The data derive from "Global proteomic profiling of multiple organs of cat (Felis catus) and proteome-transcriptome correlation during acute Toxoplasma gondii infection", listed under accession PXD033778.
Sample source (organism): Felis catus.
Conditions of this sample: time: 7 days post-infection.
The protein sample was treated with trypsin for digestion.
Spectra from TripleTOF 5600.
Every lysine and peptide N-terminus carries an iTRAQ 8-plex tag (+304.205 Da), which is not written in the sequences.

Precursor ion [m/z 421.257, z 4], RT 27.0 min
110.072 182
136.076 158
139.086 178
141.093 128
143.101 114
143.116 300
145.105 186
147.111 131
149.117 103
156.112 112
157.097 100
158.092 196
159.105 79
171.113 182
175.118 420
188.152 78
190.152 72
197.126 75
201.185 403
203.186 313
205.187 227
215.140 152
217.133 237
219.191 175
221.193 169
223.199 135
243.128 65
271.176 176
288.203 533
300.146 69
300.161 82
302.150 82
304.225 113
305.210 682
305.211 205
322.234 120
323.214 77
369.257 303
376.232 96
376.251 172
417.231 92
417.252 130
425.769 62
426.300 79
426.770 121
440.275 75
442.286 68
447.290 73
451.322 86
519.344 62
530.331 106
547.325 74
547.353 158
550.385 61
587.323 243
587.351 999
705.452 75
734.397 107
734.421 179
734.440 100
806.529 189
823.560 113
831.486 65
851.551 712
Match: KNPFGIEIR (probable)
Chemical formula: C63[13C]14H128N20[15N]2O19
Share of listed intensity explained: 37%
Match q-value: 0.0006
From protein: P-type domain-containing protein (MGAM, A0ABI7Z024)
Protein positions: 1054-1062
Protein's organism: Felis catus
Precursor neutral mass: 1680.999 Da
Order not fixed by the main ion series: none
Fragment matches: y1-NH3 (158.092); y1 (175.118); y2-NH3 (271.176); y2 (288.203); int. PFG (302.150); cleaved tag (305.211); b1 2+ (369.257); y3 (417.252); y4 (530.331); y5 (587.351); y6 (734.421); a2 (823.560); y7 (831.486); b2 (851.551)